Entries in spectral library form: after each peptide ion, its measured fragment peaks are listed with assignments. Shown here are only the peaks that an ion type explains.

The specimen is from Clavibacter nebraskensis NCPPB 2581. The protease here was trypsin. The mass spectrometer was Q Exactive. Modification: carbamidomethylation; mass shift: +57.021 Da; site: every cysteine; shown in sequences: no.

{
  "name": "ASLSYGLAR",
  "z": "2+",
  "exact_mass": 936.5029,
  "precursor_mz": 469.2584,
  "moz": [666.353,579.324,416.260,86.097,254.149,173.129,159.077,131.081,201.123,175.119,171.113],
  "RelativeIntensity": [100,42,23,7,5,3,2,2,1,1,1],
  "ion": ["y6","y5","y4","immonium L/I","b3-18","internal SL-28","b2","a2","internal SL","y1","internal GL"]
}
Est. probability: 99%